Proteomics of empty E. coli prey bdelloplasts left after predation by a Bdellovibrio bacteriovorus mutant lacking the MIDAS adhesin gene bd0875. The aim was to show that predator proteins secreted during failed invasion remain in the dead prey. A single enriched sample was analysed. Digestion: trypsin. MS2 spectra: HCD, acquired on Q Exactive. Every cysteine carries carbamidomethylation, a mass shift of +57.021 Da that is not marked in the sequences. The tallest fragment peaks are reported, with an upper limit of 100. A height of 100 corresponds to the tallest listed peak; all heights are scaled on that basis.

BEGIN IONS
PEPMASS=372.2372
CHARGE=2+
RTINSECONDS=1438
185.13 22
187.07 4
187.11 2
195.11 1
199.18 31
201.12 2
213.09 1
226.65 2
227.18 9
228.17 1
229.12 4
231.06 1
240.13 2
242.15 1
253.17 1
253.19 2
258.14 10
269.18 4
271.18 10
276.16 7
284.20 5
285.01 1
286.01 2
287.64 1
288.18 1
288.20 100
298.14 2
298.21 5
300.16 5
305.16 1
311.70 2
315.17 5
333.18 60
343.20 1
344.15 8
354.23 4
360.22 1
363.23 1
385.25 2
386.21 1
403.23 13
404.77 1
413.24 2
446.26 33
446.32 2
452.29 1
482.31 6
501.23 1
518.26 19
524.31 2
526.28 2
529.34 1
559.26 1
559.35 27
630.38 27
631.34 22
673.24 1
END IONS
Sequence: LALIGEK, firm
Modified residues: none
Formula: C34H62N8O10
Theoretical neutral mass: 742.4589 Da
Precursor error: +1.3 ppm
Intensity explained: 52%
Backbone bonds with an ion: 5 of 6
Measured neutral mass: 742.460 Da
Stretches of unproven order: E6-K7
Peak annotations:
y2: 276.16
y3: 333.18
y4: 446.26
y5: 559.35
y6: 630.38
b2: 185.13
b3: 298.21
y2-18: 258.14
y3-18: 315.17
precursor-18^2: 363.23
int. GE: 187.07
int. LI-28: 199.18
int. LI: 227.18
int. LIG: 284.20
int. IGE: 300.16
int. LIGE: 413.24